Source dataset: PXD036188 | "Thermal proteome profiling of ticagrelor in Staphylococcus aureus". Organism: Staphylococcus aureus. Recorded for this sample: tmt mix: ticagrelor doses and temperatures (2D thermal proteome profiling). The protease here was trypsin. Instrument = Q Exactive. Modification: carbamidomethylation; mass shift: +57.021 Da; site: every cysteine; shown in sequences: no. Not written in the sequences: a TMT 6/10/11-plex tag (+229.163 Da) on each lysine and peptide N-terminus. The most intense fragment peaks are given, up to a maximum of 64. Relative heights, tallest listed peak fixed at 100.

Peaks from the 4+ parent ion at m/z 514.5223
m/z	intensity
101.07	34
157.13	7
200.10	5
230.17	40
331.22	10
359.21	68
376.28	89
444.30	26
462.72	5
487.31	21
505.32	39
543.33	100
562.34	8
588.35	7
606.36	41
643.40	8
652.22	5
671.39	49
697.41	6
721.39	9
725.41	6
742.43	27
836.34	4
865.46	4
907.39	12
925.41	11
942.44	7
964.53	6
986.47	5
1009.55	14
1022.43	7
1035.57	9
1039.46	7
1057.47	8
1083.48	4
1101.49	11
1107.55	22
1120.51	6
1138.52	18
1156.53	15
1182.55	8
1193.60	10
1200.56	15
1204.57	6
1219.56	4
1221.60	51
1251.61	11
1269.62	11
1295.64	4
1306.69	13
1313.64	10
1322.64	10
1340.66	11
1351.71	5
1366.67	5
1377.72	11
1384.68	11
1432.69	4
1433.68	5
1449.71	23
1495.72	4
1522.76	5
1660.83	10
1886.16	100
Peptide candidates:
- EIAQAIVDNLDTEK and a calcium ion in place of two protons (+37.947 Da), position not fixed by the fragments [very likely, 90%]
Taxon: Staphylococcus aureus; Neutral mass: 2054.060 Da
What each peak is: imm Q (101.07), internal-AQ (200.10), cleaved tag (230.17), a1 (331.22), b1 (359.21), y1 (376.28), a2 (444.30), y2-H2O (487.31), y2 (505.32), b3 (543.33), y3-H2O (588.35), y3 (606.36), a4 (643.40), b4 (671.39), y4 (721.39), b5-NH3 (725.41), b5 (742.43), y7-H2O (1083.48), y7 (1101.49), b8 (1107.55), y8-H2O (1182.55), a9 (1193.60), y8 (1200.56), b9-NH3 (1204.57), b9 (1221.60), y9-H2O (1295.64), y9 (1313.64), y10-H2O (1366.67), y10 (1384.68), b11-NH3 (1432.69), b11-NH3+i (1433.68), b11 (1449.71), y11-NH3 (1495.72)